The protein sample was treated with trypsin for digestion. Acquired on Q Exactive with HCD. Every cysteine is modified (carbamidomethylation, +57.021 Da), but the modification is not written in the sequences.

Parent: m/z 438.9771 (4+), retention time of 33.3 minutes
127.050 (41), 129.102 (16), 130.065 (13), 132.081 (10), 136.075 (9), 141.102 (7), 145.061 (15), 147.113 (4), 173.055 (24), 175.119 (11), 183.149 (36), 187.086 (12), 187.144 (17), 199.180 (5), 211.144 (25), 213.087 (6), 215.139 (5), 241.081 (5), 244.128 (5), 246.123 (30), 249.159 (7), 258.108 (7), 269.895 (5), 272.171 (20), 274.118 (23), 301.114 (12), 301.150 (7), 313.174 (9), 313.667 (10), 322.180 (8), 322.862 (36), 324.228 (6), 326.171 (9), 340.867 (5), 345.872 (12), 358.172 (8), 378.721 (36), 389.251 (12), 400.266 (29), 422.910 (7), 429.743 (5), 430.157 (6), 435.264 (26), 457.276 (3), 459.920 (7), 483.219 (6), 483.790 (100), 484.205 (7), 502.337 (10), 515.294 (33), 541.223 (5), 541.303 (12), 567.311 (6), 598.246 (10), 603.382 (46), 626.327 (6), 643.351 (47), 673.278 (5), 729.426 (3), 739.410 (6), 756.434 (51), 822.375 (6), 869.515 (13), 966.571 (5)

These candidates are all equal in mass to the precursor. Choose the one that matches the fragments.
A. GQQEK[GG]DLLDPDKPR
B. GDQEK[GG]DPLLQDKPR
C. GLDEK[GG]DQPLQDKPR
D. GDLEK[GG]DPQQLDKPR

GDQEK[GG]DPLLQDKPR, listed as B.

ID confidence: almost certain, 99%
Annotation:
y1+ 175.119
y2+ 272.171
y3+ 400.266
y4+ 515.294
y5+ 643.351
y5++ 322.180
y6+ 756.434
y6++ 378.721
y7+ 869.515
y7++ 435.264
y8+ 966.571
y8++ 483.790
y8+++ 322.862
y9++ 541.303
b2+ 173.055
b3+ 301.114
b4+ 430.157
y5-NH3+ 626.327
y5-H2O++ 313.174
y5-NH3++ 313.667
y6-NH3+ 739.410
a2+ 145.061
int(PL-CO) 183.149
int(PL) 211.144
int(DP) 213.087
int(DK) 244.128
int(QE) 258.108
int(PLL) 324.228
int(DPL) 326.171
int(K[GG]D) 358.172
int(PLLQD) 567.311